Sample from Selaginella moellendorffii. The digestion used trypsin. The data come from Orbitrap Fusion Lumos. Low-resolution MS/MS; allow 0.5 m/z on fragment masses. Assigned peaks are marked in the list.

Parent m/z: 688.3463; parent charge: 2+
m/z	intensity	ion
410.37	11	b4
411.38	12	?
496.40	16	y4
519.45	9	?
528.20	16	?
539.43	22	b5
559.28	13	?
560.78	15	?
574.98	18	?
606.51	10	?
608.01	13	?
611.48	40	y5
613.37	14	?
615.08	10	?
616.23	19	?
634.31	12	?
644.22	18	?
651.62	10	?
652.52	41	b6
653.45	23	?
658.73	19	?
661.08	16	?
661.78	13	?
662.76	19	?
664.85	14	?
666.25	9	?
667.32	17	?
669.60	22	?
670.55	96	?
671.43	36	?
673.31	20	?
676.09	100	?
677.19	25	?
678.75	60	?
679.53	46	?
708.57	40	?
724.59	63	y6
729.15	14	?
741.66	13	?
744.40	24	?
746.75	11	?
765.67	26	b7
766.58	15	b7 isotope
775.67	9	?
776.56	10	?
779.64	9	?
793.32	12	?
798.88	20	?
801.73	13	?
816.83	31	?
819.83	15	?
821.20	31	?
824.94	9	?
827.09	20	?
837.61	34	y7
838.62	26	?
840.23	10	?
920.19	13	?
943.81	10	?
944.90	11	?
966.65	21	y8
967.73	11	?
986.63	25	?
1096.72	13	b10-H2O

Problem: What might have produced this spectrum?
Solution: [Gln->pyro-Glu]-QQGLELLDSFSR [99%]

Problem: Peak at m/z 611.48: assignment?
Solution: m/z: 611.48 | Ion: y5 | Description: the last 5 residues (DSFSR), charge 1+

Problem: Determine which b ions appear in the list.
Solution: b4, b5, b6 and b7.

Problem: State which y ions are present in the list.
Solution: y4, y5, y6, y7 and y8.